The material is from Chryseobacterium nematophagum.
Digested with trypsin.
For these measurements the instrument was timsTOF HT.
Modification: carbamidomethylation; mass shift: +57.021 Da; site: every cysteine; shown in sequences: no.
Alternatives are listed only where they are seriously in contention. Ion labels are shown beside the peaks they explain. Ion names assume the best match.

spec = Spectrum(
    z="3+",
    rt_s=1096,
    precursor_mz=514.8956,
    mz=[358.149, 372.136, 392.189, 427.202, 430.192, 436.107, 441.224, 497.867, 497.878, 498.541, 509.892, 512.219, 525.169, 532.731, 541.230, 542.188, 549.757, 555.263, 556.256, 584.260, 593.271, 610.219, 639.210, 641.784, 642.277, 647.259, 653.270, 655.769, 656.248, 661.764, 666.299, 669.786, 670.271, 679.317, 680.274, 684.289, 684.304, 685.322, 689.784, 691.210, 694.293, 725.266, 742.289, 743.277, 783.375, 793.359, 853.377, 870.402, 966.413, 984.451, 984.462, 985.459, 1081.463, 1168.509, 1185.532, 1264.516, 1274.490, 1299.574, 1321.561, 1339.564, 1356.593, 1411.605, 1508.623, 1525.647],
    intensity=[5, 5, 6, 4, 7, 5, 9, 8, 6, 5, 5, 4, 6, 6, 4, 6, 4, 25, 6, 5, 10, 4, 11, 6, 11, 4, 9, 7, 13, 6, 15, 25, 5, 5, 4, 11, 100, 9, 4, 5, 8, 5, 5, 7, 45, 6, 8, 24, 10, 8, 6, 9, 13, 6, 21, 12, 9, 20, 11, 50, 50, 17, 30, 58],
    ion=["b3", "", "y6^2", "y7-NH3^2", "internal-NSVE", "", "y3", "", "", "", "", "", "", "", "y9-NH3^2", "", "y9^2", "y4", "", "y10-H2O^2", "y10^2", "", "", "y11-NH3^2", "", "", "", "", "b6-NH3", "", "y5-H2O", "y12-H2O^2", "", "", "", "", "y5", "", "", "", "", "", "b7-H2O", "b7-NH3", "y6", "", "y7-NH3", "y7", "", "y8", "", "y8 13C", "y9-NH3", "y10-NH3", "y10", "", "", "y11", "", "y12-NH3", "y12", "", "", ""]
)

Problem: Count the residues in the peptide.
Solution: Peptide length = 13 residues.

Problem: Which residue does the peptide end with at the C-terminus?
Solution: Residue: arginine (R).

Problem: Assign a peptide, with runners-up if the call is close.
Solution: WGNSNNSVENHQ(deam)R 90%; WGNSNNSVEN(deam)HQR 5%
The peaks do not settle the modification site.

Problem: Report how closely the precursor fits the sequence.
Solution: That is an error of +2.7 ppm, since the calculated m/z is 514.8942.

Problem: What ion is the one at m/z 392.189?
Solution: The annotation at m/z 392.189 is y6^2, which stands for the last 6 residues (VENHQR), charge 2+.

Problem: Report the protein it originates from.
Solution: RHS repeat protein (D1632_16580, A0A3M7L7E0), residues 347 to 359 (other genes whose proteins hold it: 1).

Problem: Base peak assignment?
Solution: The ion at m/z 684.304 is y5, corresponding to the last 5 residues (ENHQR), charge 1+.